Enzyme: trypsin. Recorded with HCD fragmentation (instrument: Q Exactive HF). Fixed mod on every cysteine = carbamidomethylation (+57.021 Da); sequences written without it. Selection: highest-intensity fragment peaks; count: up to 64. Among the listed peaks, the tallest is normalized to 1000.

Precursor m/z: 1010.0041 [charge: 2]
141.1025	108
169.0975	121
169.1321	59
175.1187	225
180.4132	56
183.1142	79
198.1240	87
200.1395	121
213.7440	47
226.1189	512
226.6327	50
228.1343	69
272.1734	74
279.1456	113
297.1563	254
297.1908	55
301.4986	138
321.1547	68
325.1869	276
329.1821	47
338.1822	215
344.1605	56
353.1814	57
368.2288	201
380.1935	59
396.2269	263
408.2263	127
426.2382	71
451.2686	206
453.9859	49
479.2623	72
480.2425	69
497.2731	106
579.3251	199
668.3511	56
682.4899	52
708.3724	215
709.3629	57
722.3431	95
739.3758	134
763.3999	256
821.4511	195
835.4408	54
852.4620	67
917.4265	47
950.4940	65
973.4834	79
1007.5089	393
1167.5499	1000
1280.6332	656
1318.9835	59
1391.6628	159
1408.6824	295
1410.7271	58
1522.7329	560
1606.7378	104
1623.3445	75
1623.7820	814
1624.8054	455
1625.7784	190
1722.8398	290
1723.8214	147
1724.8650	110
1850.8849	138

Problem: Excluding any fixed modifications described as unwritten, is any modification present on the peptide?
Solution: No reportable modification.

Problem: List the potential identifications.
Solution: APQVTNQLCGEIEQLYR (0.99)

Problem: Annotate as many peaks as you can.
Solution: y9 1167.5499, y13 1623.7820, y10 1280.6332, y12 1522.7329, int(PQ) 226.1189, y8 1007.5089, y11 1408.6824, y14 1722.8398, int(PQV) 325.1869, b4 396.2269, b3 297.1563, y1 175.1187, y2 338.1822, y5 708.3724, y3 451.2686, a4 368.2288, y4 579.3251, y6 821.4511, y11-NH3 1391.6628, b7 739.3758, b2 169.0975, int(QV-CO) 200.1395, b3-H2O 279.1456, a2 141.1025, b5 497.2731, y13-NH3 1606.7378, b7-NH3 722.3431, int(PQ-CO) 198.1240, b5-H2O 479.2623, int(PQVT) 426.2382, int(QV) 228.1343, b5-NH3 480.2425, y2-NH3 321.1547, b8 852.4620, y7 950.4940, b8-NH3 835.4408, int(QVT) 329.1821

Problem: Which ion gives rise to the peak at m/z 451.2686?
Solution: m/z 451.2686 is due to y3, that is, the last 3 residues (LYR), charge 1+.

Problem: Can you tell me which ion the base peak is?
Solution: At m/z 1167.5499: y9, corresponding to the last 9 residues (CGEIEQLYR), charge 1+.

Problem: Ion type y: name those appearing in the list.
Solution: y1, y2, y3, y4, y5, y6, y7, y8, y9, y10, y11, y12, y13 and y14.

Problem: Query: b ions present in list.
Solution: b2, b3, b4, b5, b7 and b8.